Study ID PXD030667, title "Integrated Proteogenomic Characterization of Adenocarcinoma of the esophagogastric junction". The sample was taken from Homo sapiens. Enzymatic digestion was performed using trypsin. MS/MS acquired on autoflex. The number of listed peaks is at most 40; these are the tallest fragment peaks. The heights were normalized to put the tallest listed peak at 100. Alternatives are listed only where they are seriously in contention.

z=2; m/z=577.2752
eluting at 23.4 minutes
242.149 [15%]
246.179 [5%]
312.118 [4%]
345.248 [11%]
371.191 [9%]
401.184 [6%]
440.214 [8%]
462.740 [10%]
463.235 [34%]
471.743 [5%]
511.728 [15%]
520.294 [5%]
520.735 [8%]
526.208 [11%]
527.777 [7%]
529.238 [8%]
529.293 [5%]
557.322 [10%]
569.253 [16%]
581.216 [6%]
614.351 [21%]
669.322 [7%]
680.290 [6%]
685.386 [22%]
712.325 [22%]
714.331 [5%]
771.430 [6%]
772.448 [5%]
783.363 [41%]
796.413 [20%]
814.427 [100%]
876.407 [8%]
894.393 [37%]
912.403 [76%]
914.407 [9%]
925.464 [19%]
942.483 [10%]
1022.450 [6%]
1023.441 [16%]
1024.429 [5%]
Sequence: IQEAGT(ph)EVVK (0.99)
Modified residues: phosphorylation on T6 | Precursor error: -6.0 ppm | Matched intensity: 67% | Bonds covered: 6 of 9 | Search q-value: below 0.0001
Labelled peaks: 242.149: b2 | 246.179: y2 | 345.248: y3 | 371.191: b3 | 471.743: y9-H3PO4^2+ | 511.728: y9-H2O^2+ | 520.735: y9^2+ | 557.322: y5-H3PO4 | 614.351: y6-H3PO4 | 685.386: y7-H3PO4 | 712.325: y6 | 783.363: y7 | 814.427: y8-H3PO4 | 894.393: y8-H2O | 912.403: y8 | 942.483: y9-H3PO4 | 1022.450: y9-H2O | 1023.441: y9-NH3